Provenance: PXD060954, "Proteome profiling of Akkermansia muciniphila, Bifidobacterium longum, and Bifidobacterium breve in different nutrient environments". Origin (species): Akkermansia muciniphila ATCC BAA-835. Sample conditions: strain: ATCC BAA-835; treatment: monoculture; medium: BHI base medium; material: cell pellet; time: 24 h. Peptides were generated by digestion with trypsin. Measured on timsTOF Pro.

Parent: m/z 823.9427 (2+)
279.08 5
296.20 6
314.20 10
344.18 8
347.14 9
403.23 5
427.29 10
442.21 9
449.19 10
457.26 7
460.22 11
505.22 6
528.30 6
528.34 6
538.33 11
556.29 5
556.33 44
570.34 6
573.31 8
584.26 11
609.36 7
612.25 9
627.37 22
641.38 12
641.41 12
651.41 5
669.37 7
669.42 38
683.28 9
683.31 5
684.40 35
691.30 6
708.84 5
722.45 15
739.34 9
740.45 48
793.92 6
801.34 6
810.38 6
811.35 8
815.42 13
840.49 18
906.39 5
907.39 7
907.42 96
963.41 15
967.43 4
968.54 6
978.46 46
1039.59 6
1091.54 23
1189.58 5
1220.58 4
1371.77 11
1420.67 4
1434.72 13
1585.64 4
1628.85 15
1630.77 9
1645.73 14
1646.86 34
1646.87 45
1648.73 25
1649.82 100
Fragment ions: y9 (907.42), b7 (740.45), y10 (978.46), parent (1646.87), b5 (556.33), b6 (669.42), y11 (1091.54), b7-H2O (722.45), parent-NH3^2 (815.42), y14 (1434.72), b5-H2O (538.33), b4 (427.29), b3 (314.20), y7 (739.34), internal TLE (344.18), internal ITLE (457.26), b3-H2O (296.20), a5 (528.34), y8 (810.38), b6-H2O (651.41), y12 (1220.58)
Call: VITLEIAPAGEAGYSR (0.99)
Modified residues: none
Chemical formula: C73H119N19O24
Error: +2.0 ppm
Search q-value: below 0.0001
From protein: DUF4340 domain-containing protein (Amuc_0006, B2UL64)
Protein positions: 638-653
Species: Akkermansia muciniphila
Precursor neutral mass: 1645.871 Da
Likely interfering peptide: MNTIIIGSQWGDEGK (2+), giving b4 (460.22), y5 (505.22), b5 (573.31), y6 (691.30), y8 (906.39), y9 (963.41), y11 (1189.58)